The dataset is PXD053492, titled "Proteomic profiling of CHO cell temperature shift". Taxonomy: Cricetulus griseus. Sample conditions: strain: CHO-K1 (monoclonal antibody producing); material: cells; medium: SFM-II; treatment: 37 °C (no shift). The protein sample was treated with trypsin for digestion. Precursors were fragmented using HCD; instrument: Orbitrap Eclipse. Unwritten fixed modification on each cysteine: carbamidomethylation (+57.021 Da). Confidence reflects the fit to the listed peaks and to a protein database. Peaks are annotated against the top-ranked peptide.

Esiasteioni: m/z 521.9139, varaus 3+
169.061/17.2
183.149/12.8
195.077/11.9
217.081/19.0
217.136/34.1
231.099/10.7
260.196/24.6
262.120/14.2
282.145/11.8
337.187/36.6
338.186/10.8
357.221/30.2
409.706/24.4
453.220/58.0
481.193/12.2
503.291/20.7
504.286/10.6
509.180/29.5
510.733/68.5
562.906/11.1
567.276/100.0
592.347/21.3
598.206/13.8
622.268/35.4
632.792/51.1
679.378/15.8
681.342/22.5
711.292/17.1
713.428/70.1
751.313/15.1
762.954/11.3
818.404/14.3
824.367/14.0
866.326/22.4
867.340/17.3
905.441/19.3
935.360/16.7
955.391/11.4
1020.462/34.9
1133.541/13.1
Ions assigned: {"681.342": "y_5", "818.404": "y_6", "409.706": "y_6++", "905.441": "y_7", "453.220": "y_7++", "1020.462": "y_8", "510.733": "y_8++", "1133.541": "y_9", "567.276": "y_9++", "632.792": "y_10++", "169.061": "b_2-H2O", "282.145": "b_3-H2O"}
Best hit: EGLMLDSHEELYK - 0.99
PTMs: none
Theoretical neutral mass: 1562.7287 Da
Precursor mass error: -5.6 ppm
Bond coverage: 6 of 12
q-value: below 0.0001
Neutral mass: 1562.720 Da
Residues whose order the peaks leave open: E1-L3, E9-K13